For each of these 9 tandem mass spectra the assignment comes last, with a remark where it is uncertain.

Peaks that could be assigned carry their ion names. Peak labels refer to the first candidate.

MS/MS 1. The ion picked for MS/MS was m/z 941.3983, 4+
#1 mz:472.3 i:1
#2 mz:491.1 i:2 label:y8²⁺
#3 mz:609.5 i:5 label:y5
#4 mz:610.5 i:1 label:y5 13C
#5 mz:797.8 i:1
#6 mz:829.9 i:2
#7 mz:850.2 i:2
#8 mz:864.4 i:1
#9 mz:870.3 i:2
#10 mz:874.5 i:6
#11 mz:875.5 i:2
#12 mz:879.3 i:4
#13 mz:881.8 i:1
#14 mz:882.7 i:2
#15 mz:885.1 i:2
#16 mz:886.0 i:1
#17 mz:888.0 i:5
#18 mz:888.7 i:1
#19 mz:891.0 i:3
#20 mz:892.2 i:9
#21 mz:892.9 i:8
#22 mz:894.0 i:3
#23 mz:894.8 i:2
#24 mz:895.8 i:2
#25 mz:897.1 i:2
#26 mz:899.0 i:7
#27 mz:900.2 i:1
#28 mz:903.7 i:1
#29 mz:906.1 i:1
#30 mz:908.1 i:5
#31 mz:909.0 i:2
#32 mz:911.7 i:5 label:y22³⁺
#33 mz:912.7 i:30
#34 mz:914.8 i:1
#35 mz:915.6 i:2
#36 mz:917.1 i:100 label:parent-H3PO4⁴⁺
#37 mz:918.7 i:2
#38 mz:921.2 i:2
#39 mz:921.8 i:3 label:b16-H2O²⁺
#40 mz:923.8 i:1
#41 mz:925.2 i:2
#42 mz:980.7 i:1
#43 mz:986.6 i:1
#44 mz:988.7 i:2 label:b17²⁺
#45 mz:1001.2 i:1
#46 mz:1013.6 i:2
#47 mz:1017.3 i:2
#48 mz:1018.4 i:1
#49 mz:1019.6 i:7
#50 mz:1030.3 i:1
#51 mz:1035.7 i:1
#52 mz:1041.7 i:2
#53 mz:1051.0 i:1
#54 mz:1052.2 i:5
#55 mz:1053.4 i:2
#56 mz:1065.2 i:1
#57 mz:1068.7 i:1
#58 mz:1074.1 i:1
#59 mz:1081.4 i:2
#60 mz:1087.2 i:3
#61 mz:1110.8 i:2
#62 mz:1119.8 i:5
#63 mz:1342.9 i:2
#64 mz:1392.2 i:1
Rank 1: IGHHS(ph)TSDDSSAYRS(ph)VDEVNYWDKQDHPISR as its M+1 isotope
Estimated confidence: 15%
Runners-up: IGHHSTS(ph)DDSSAYRS(ph)VDEVNYWDKQDHPISR as its M+1 isotope (15%); IGHHST(ph)SDDSSAYRS(ph)VDEVNYWDKQDHPISR as its M+1 isotope (5%)

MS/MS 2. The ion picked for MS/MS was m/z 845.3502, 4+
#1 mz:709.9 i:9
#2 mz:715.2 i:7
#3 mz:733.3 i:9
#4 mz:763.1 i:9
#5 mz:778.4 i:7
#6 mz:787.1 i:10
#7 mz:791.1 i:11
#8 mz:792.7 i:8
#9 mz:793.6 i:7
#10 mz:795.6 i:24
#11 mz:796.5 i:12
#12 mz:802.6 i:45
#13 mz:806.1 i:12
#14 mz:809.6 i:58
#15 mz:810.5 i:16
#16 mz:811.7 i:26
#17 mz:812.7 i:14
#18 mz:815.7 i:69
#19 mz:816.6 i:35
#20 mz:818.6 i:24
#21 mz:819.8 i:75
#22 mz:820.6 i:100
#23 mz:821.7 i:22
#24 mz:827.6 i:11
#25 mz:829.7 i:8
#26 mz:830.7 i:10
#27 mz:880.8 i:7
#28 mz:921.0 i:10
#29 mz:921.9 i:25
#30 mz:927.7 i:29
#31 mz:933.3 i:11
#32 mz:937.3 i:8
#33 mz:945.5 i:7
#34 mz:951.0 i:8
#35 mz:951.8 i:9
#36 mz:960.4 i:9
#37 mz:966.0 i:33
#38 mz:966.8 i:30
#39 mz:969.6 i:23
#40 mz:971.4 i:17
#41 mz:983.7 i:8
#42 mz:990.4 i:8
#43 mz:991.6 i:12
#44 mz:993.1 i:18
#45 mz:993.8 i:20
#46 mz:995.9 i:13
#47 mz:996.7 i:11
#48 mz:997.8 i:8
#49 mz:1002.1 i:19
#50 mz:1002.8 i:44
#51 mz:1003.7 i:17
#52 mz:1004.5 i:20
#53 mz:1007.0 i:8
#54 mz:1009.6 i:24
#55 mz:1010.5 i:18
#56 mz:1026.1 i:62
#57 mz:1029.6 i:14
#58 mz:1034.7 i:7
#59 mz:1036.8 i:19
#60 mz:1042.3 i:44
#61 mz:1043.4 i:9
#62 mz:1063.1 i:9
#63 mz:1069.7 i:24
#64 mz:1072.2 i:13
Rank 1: unassigned

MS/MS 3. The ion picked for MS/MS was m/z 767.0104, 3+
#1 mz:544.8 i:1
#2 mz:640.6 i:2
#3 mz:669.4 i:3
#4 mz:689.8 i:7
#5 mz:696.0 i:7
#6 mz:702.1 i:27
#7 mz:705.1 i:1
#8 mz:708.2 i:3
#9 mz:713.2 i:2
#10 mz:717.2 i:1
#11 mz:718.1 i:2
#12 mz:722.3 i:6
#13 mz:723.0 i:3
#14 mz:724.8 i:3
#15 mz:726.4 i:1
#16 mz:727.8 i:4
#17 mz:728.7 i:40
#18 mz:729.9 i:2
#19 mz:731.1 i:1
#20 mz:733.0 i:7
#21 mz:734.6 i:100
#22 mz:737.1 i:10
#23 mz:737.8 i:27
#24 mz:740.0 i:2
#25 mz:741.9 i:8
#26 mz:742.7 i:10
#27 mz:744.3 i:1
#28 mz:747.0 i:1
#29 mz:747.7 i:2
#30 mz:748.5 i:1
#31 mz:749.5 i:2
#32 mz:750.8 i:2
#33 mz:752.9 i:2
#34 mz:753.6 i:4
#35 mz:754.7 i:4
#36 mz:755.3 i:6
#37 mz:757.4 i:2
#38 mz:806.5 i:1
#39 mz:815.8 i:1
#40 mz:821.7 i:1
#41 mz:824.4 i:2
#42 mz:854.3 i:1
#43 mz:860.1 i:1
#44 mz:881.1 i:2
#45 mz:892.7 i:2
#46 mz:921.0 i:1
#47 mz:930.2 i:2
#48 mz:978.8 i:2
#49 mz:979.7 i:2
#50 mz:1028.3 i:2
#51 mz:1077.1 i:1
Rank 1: unassigned

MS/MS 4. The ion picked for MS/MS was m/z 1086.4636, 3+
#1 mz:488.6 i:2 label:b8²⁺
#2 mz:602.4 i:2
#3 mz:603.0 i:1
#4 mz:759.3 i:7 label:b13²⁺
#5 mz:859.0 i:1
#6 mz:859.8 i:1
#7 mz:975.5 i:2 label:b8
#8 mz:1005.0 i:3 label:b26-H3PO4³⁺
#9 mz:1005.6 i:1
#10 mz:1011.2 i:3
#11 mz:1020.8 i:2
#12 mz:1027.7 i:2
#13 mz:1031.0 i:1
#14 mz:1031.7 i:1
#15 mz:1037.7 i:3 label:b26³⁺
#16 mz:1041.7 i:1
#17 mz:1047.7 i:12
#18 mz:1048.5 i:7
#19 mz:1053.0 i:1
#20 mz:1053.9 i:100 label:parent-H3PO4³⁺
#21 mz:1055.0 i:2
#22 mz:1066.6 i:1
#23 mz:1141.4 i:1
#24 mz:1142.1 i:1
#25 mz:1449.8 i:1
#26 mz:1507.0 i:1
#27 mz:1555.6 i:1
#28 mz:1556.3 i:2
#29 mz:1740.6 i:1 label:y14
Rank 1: RREFITGDVEPTDAESAWHS(ph)ENEEEDK as its M+1 isotope
Estimated confidence: 50%
Runners-up: RREFITGDVEPTDAES(ph)AWHSENEEEDK as its M+1 isotope (5%)

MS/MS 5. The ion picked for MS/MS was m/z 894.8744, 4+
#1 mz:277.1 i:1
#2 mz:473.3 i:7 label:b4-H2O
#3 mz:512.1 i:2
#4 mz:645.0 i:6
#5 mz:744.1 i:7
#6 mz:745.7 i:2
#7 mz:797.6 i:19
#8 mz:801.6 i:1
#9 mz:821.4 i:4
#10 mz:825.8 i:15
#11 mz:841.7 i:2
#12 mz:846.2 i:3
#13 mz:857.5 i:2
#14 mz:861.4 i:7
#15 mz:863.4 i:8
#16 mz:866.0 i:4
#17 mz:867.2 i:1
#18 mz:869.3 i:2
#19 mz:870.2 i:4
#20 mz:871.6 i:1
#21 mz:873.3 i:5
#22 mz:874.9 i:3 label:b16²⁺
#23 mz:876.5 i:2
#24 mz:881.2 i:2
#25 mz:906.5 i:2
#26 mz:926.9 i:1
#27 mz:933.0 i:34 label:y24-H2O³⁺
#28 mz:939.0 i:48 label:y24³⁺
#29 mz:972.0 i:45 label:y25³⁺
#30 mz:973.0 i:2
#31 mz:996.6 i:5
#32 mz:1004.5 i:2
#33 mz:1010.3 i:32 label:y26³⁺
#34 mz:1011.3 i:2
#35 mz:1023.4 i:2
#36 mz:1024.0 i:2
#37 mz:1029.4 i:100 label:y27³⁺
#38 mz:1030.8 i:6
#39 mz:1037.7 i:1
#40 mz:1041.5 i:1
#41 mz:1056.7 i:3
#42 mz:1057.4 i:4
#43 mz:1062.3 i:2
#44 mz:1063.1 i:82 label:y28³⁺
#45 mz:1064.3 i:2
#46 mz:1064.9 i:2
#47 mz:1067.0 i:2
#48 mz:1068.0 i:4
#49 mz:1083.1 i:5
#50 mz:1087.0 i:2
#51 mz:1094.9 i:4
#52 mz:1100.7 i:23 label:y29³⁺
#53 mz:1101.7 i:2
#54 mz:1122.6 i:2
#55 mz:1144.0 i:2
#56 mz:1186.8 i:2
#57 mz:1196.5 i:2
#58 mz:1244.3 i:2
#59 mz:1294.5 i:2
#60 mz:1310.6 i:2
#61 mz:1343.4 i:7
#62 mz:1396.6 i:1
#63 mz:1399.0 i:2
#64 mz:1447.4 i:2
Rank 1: EFITGDVEPTDAESAWHS(ph)ENEEEDKLAGDM(ox)K as its M+1 isotope
Estimated confidence: 50%
Runners-up: EFITGDVEPTDAES(ph)AWHSENEEEDKLAGDM(ox)K as its M+1 isotope (30%); EFITGDVEPTDAESAWHS(ph)EN(deam)EEEDKLAGDM(ox)K (10%)
Protein match: Nucleosome assembly protein 1-like 4 (Nap1l4, Q78ZA7)
Residues: 108-138
Protein's organism: Mus musculus

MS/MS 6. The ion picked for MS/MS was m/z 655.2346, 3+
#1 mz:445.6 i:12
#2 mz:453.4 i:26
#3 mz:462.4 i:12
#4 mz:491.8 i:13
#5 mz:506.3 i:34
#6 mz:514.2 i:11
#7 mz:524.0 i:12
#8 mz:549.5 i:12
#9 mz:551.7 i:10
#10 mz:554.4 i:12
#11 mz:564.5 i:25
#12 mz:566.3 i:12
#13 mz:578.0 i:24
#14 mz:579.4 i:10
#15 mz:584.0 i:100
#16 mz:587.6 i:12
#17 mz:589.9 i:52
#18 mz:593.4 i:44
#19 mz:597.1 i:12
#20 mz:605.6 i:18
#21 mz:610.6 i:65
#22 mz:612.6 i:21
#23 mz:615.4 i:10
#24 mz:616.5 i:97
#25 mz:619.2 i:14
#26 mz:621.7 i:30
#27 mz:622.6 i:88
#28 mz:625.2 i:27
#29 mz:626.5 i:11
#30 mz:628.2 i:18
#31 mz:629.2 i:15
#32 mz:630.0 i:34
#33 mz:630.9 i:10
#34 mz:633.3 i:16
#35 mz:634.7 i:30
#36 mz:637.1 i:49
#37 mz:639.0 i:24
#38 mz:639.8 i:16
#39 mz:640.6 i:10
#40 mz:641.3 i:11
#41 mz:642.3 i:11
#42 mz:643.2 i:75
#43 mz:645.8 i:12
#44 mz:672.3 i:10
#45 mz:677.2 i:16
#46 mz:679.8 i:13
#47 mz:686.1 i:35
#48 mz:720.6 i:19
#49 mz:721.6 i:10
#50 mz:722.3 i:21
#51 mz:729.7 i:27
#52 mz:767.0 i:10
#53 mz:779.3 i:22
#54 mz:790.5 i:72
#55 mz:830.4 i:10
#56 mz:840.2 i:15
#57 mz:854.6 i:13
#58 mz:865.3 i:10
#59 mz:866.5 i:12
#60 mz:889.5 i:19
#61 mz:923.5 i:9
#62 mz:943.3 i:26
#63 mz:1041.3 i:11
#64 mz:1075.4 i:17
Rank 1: not identified

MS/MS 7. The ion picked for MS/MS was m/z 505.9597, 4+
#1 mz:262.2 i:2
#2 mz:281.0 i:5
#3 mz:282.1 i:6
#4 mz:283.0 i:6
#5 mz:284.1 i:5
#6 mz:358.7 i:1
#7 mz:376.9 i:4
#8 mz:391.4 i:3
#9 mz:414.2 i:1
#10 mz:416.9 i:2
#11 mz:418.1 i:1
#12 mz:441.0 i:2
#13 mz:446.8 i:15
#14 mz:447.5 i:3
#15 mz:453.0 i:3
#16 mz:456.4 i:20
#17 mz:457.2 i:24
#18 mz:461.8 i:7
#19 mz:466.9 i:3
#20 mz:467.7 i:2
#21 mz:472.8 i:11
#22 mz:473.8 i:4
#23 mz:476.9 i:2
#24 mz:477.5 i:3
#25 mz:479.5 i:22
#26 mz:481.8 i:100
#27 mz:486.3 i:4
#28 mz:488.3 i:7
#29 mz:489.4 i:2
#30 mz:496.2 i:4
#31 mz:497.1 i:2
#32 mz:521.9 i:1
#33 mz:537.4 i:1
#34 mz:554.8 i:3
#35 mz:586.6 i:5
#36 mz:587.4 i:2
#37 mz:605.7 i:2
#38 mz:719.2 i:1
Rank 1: none found

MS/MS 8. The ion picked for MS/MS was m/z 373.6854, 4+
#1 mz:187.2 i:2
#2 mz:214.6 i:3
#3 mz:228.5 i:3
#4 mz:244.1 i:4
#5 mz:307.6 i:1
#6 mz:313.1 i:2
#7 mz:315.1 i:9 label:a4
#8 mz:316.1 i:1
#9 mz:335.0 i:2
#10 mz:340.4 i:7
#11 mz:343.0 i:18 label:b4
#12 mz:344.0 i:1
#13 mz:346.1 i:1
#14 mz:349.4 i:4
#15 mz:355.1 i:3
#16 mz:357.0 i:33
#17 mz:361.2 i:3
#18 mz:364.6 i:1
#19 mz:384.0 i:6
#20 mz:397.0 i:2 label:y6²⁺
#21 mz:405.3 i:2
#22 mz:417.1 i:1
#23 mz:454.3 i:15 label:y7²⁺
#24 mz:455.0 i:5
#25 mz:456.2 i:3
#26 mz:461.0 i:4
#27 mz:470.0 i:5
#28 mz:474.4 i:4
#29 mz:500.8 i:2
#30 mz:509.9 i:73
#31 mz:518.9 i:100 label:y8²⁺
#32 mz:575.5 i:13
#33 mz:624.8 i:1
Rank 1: AGDVLEDS(ph)PKRPK
Estimated confidence: 90%
Runners-up: none found

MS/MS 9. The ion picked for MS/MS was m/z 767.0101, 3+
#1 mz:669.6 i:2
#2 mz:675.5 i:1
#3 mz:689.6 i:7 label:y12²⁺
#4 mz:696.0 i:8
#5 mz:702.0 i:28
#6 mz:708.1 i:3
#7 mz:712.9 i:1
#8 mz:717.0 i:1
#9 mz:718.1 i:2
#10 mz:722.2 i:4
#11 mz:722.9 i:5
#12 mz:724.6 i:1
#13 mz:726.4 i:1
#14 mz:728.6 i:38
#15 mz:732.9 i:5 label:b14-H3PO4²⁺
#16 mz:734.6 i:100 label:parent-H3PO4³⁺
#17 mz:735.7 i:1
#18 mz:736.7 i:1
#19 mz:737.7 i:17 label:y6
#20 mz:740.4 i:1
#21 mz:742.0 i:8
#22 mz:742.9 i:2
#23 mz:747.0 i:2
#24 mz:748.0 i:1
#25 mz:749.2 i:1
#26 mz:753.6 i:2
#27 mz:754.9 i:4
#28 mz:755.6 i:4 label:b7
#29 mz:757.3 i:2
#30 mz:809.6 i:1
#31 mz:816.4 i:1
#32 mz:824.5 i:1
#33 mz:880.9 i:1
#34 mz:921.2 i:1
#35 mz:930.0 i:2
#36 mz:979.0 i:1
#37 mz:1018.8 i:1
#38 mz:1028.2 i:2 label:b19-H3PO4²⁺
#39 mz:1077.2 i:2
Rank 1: GS(ph)LSRSSS(ph)PVTELTARS(ph)PVK
Estimated confidence: 15%
Runners-up: GSLS(ph)RSSS(ph)PVTELTARS(ph)PVK (10%); GSLSRS(ph)SS(ph)PVTELTARS(ph)PVK (5%); GS(ph)LSRSS(ph)SPVTELTARS(ph)PVK (5%)

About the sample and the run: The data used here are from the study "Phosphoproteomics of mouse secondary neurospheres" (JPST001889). The biological material was derived from Mus musculus. The study asks whether chitinase-like protein 3 (CHIL3), secreted by endothelial colony-forming cells, acts as a niche factor for neural stem cells. Mouse secondary neurospheres were cultured with recombinant CHIL3 or with control medium plus FGF-2 and EGF for 3 or 7 days, and their phosphoproteomes were compared by label-free nanoLC-MS/MS. Cleaved with trypsin. Measurements were performed with LTQ Orbitrap as the instrument. Fragment tolerance: 0.5 m/z.